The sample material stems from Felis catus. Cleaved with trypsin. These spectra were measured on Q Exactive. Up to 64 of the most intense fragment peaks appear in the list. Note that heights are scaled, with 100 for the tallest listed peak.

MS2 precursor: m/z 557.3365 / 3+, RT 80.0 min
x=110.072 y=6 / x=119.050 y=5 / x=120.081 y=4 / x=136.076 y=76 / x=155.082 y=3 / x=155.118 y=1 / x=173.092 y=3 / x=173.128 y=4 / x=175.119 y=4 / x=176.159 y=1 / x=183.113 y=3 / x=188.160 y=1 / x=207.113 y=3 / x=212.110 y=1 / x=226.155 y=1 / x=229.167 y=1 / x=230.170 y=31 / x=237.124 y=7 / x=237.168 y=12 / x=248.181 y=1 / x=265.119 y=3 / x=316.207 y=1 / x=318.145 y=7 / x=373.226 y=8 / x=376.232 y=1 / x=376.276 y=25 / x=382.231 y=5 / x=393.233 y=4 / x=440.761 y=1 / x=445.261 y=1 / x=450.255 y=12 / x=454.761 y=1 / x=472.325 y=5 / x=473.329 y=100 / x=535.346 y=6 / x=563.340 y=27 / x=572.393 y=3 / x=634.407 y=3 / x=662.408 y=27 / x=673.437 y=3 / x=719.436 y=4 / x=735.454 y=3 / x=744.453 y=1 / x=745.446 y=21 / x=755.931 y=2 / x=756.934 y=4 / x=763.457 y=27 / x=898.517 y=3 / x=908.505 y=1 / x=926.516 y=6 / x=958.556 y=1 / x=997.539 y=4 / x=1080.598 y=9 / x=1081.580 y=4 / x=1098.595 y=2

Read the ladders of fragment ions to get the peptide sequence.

Charge 3+ and m/z 557.3365 put the neutral mass of the precursor at 1668.988 Da.

Reading from the C-terminal end, the y series starts at water plus a proton (19.018):
y1 376.276: +357.258 = K(+229.16)
y2 473.329: +97.053 = P
y3 572.393: +99.064 = V
y4 673.437: +101.044 = T
Taking the last y ion from MH+ leaves 996.56 = a stretch of undetermined residues

b ladder, starting at 1.007 for a proton, read from the N-terminus:
b1 393.233: +392.226 = Y with the terminal +229.16
b2 450.255: +57.022 = G
b3 563.340: +113.085 = L/I
b4 662.408: +99.068 = V
b5 763.457: +101.049 = T
b6 926.516: +163.059 = Y
b7 997.539: +71.023 = A
b8 1098.595: +101.056 = T
Final b -> MH+ less water: 553.39 = a stretch of undetermined residues

With a calculated mass of 1668.986 Da, (+229.16)-YGLVTYATVPK(+229.16) is the matched peptide. The masses do not tell L from I, so that choice is not read from the ladders.

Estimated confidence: high
What each peak is: {"immonium Y": 136.076, "int AT-18": 155.082, "int AT": 173.092, "intact tag": 230.170, "int TY-28": 237.124, "y_2^2": 237.168, "int TY": 265.119, "y_1": 376.276, "b_1": 393.233, "b_2": 450.255, "y_2": 473.329, "a_3": 535.346, "b_3": 563.340, "y_3": 572.393, "a_4": 634.407, "b_4": 662.408, "y_4": 673.437, "b_5-18": 745.446, "b_5": 763.457, "a_6": 898.517, "b_6-18": 908.505, "b_6": 926.516, "b_7": 997.539, "b_8-18": 1080.598, "b_8": 1098.595}